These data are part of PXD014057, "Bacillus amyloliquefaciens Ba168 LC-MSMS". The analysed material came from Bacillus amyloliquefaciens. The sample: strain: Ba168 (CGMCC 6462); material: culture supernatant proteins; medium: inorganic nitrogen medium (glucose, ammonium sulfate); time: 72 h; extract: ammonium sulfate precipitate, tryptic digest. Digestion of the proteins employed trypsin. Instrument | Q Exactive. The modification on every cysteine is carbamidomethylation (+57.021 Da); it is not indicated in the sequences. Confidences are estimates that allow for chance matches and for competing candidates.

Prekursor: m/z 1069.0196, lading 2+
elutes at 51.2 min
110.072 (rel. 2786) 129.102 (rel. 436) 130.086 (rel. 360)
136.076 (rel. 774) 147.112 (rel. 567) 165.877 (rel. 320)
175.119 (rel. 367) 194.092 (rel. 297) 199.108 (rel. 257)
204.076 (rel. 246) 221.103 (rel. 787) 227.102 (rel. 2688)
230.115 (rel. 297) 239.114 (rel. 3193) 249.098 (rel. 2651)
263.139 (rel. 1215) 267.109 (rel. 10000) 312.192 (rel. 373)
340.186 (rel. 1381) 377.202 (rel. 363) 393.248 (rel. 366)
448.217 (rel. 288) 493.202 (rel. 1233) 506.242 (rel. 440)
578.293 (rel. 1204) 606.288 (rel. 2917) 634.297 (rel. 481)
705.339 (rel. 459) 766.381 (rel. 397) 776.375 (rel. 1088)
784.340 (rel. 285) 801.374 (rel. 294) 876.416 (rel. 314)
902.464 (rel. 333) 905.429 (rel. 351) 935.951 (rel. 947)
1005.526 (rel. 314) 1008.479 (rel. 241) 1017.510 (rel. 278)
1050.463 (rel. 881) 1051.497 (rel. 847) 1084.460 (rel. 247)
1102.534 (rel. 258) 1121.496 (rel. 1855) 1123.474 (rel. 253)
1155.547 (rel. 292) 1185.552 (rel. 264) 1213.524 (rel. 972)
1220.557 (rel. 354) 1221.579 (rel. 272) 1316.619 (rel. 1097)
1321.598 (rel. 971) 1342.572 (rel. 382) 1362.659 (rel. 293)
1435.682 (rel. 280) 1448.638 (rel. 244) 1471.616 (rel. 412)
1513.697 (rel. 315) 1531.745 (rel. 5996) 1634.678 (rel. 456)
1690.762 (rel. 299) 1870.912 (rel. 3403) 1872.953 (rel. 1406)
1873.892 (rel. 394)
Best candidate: HEPEIPLTVSEEAAQETEK
ID confidence: firm
Mods: none; Chemical formula: C91H145N23O36; Calculated mass: 2136.0223 Da; Mass error: +1.1 ppm; Explained intensity: 74%; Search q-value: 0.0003; Protein match: LysM peptidoglycan-binding domain-containing protein (PV946_03545, A0AAP3YCX2); Position in protein: 180-198; Measured neutral mass: 2136.025 Da
Fragment matches: 267.109 -> b2, 1531.745 -> y14, 1870.912 -> y17, 239.114 -> a2, 606.288 -> b5, 110.072 -> immonium H, 227.102 -> int EP, 249.098 -> b2-H2O, 1121.496 -> y10, 340.186 -> int PEI, 493.202 -> b4, 578.293 -> a5, 776.375 -> y7, 1321.598 -> y12, 935.951 -> y17(2+), 147.112 -> y1, 634.297 -> y5, 705.339 -> y6, 506.242 -> y4, 129.102 -> y1-H2O, 766.381 -> y14(2+), 312.192 -> int PLT, 377.202 -> y3, 130.086 -> y1-NH3, 1220.557 -> y11, 905.429 -> y8, 199.108 -> int EP-CO